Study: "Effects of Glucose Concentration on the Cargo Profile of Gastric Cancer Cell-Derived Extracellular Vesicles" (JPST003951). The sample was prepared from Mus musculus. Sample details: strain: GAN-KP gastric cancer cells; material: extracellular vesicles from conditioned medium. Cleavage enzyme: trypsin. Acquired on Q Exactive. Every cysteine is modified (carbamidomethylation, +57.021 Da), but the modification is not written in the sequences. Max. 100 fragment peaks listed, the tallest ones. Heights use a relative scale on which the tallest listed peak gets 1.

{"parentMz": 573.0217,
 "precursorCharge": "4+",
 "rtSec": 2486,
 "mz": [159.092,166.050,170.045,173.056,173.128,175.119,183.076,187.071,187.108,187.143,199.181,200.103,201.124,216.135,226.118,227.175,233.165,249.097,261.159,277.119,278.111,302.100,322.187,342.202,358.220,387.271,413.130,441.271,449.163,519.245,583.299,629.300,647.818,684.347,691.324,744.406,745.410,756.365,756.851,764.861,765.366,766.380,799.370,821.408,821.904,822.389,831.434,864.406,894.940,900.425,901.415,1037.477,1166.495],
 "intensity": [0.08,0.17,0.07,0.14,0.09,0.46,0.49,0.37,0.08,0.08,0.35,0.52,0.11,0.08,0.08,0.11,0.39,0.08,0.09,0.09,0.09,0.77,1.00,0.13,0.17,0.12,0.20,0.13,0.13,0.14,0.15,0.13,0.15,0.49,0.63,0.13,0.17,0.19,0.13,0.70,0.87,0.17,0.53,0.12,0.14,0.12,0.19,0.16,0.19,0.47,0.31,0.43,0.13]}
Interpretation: AQDGEFIFSKEHTDTFNFR [99%]
Elemental formula: C103H145N27O33
Monoisotopic mass: 2288.0498 Da
Precursor mass error: +3.4 ppm
Share of listed intensity explained: 70%
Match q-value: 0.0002
Organism: Mus musculus
Residues the ladder does not order: A1-Q2, D3-E5, K10-E11, F16-N17
Peak labels: y2 322.187, y12++ 13C 765.366, internal-DGE 302.100, y12++ 764.861, y11++ 691.324, y6 799.370, b2 200.103, b2-NH3 183.076, y5 684.347, y7 900.425, y1 175.119, y8 1037.477, internal-FI-CO 233.165, internal-GE 187.071, y14++ 894.940, y10++ 647.818, y4 583.299, y8++ 519.245, y13++ 13C 821.904, internal-DG 173.056, y13++ 821.408, internal-EF 277.119, internal-FI 261.159, internal-SK 216.135